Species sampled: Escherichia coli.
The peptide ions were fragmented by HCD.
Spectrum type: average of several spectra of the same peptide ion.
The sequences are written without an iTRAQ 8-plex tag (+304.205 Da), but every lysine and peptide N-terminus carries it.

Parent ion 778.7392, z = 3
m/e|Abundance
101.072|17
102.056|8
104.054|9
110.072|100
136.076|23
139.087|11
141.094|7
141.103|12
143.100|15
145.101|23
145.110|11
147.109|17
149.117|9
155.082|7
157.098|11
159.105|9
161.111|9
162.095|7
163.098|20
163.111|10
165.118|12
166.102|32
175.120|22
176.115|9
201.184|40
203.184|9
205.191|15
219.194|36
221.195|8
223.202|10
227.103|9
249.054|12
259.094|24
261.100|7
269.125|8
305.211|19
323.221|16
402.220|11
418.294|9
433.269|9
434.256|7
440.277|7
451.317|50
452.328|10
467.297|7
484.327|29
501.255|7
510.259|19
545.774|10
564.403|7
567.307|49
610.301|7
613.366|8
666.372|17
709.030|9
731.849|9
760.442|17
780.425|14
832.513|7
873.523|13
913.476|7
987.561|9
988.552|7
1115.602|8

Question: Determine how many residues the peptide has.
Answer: 17 residues in total.

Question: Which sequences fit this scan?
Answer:
1. FDVHTN[Deamidated]AEQNLFEPIVR: 99%

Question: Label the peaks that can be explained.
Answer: imm Q 101.072; imm E 102.056; imm H 110.072; y1 175.120; whole tag 305.211; b4^2 402.220; y4-17 467.297; y4 484.327; b6-18^2 501.255; b6^2 510.259; b7^2 545.774; b2 567.307; b8^2 610.301; y5 613.366; b3 666.372; y6 760.442; y7 873.523; y8 987.561; y8 M+1 988.552; y9 1115.602

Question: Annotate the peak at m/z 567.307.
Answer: The signal at m/z 567.307 is annotated b2: the first 2 residues (FD), charge 1+.

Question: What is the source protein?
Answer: DNA gyrase subunit B (gyrB, P0AES6), residues 649 to 665.